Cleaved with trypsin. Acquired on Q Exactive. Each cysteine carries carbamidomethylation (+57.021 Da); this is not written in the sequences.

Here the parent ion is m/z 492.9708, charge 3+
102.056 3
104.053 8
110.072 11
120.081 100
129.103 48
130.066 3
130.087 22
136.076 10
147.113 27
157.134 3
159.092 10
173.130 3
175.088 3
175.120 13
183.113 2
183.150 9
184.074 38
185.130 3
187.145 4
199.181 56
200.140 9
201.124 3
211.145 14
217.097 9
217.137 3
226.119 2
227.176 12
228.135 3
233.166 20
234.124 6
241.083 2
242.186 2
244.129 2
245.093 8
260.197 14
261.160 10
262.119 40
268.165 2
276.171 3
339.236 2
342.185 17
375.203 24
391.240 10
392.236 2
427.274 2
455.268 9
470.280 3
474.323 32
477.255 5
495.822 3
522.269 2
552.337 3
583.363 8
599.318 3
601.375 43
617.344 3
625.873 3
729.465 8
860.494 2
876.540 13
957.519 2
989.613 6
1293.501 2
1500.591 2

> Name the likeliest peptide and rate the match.
- LLFNLFKPIMLK	99%

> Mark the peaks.
147.11 y1; 260.20 y2; 391.24 y3; 729.47 y6; 989.61 y8; 552.34 y9(2+); 625.87 y10(2+); 227.18 b2; 601.38 b5; 876.54 b7; 129.10 y1-18; 130.09 y1-17; 242.19 y2-18; 470.28 b4-18; 583.36 b5-18; 199.18 a2; 183.15 PI-28 internal; 200.14 NL-28 internal; 211.15 PI internal; 228.14 NL internal; 233.17 LF-28 internal; 234.12 FN-28 internal; 261.16 LF internal; 262.12 FN internal; 276.17 FK internal; 342.19 PIM internal; 375.20 LFN internal; 455.27 PIML internal; 522.27 FNLF internal; 104.05 imm M; 120.08 imm F